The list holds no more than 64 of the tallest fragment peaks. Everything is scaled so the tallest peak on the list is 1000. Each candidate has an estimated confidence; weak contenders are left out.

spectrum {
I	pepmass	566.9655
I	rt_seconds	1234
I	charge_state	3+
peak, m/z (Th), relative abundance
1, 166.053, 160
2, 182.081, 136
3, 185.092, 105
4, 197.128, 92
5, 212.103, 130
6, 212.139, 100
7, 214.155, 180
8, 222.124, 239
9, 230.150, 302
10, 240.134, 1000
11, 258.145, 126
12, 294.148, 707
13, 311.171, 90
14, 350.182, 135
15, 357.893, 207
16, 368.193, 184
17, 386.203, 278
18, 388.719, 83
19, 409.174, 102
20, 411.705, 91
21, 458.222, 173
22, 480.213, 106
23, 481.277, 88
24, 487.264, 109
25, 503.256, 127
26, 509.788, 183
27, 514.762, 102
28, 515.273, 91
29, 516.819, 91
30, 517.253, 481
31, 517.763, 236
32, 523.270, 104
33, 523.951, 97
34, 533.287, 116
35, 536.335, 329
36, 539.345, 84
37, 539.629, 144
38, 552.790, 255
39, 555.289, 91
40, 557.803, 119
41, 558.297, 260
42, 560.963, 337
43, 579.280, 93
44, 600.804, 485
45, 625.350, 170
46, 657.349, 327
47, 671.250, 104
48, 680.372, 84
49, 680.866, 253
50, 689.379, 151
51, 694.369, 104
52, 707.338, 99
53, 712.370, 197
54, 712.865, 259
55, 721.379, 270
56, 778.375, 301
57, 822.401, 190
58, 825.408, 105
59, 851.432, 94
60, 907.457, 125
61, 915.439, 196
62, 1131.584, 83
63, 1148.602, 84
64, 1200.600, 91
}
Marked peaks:
294.148 y2
409.174 y3
480.213 y4
579.280 y5
707.338 y6
778.375 y7
915.439 y8
458.222 y8²⁺
514.762 y9²⁺
1200.600 y11
600.804 y11²⁺
657.349 y12²⁺
721.379 y13²⁺
523.951 y14³⁺
258.145 b2
386.203 b3
851.432 y8-CH4SO
625.350 y12-CH4SO²⁺
689.379 y13-CH4SO²⁺
712.370 y13-H2O²⁺
712.865 y13-NH3²⁺
240.134 b2-H2O
368.193 b3-H2O
185.092 b3-NH3²⁺
481.277 b4-H2O
694.369 b13-H2O²⁺
230.150 a2
560.963 parent-H2O³⁺
Likeliest peptide: EKQIATLHAQVADM[+15.9949]K
Confidence in the match: 99%
Modified residues: oxidation on M14 | Elemental formula: C72H123N21O24S | Mass error: -1.4 ppm | Order not shown by the fragments: A5-T6, M14-K15

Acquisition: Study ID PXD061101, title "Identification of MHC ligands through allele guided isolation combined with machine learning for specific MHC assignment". The origin of the sample is Homo sapiens. Conditions of this sample: strain: LP-1; material: cell line MHC class I immunopeptides; extract: 50% acetonitrile C18 elution. Note that the peptides were measured with no protease digestion. Data were collected with HCD fragmentation on Q Exactive.